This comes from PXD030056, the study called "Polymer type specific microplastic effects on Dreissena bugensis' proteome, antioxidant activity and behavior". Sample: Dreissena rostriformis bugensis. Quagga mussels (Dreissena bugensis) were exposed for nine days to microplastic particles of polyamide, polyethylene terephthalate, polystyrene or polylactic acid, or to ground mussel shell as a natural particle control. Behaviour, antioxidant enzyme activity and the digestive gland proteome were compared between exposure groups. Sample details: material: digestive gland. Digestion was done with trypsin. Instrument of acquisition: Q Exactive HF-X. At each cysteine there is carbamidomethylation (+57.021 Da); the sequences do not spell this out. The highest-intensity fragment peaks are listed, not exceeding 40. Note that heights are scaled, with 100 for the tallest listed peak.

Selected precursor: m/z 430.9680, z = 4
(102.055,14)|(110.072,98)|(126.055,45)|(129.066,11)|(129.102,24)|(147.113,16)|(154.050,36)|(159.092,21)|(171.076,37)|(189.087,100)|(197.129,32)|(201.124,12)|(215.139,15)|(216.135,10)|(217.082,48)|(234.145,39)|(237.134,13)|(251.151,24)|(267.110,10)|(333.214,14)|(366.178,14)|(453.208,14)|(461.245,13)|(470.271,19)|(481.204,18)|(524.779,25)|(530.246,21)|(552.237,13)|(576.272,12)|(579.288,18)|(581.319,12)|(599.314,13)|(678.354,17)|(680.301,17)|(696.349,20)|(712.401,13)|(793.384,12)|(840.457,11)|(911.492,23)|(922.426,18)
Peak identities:
189.087	a2
110.072	imm(H)
217.082	b2
234.145	y2
524.779	y9(2+)
251.151	int LH
129.102	y1-H2O
911.492	y8
696.349	y12(2+)
470.271	y4
481.204	int DDLH
147.113	y1
453.208	int EHVS
333.214	y3
102.055	imm(E)
366.178	int DLH
599.314	y5
237.134	int HV
712.401	y6
581.319	y10(2+)
840.457	y7
267.110	int EH
216.135	y2-H2O
Shortlist:
- SEIDDLHAQIEHVSK 0.99
Calculated monoisotopic mass: 1719.8428 Da; Matched intensity: 63%; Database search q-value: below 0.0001; Precursor neutral mass: 1719.843 Da; Residues the ladder does not order: S1-E2